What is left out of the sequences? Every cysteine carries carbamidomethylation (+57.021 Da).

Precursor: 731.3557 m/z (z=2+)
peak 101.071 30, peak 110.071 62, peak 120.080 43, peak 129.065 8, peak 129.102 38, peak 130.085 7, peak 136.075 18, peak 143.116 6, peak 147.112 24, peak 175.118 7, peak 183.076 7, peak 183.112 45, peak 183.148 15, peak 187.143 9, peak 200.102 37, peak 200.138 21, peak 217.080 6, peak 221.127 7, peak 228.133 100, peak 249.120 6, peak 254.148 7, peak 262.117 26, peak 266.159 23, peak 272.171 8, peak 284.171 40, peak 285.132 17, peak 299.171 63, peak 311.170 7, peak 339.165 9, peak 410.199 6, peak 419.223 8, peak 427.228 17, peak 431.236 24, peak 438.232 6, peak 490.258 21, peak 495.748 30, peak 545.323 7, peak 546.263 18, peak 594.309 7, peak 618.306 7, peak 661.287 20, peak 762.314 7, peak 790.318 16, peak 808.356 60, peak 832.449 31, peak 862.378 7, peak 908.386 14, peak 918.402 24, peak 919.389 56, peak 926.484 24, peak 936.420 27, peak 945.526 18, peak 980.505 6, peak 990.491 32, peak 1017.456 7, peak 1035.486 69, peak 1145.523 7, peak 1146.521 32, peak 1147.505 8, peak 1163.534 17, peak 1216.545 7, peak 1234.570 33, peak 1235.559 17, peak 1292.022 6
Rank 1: GAVAQVQFDDFHK
How sure: 0.99
Runners-up: nothing close
Calculated monoisotopic mass: 1460.7048 Da
Precursor mass error: -5.5 ppm
Intensity explained: 67%
Bond coverage: 11 of 12
Precursor neutral mass: 1460.697 Da
Labelled peaks: 147.112 (y1 +K) | 284.171 (y2 +H) | 431.236 (y3 +F) | 546.263 (y4 +D) | 661.287 (y5 +D) | 808.356 (y6 +F) | 936.420 (y7 +Q) | 1035.486 (y8 +V) | 1163.534 (y9 +Q) | 1234.570 (y10 +A) | 129.065 (b2 +GA) | 228.133 (b3 +V) | 299.171 (b4 +A) | 427.228 (b5 +Q) | 129.102 (y1-H2O) | 130.085 (y1-NH3) | 266.159 (y2-H2O) | 918.402 (y7-H2O) | 919.389 (y7-NH3) | 1017.456 (y8-H2O) | 1145.523 (y9-H2O) | 1146.521 (y9-NH3) | 410.199 (b5-NH3) | 101.071 (a2) | 200.138 (a3) | 200.102 (int AQ) | 285.132 (int FH) | 110.071 (Imm-H) | 120.080 (Imm-F)

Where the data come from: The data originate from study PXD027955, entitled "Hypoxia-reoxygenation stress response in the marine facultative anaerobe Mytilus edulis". The sample was sourced from Mytilus edulis. Sample conditions: material: digestive gland mitochondria; extract: phosphoprotein enrichment; treatment: normoxic control. Enzyme: trypsin. The instrument was Q Exactive.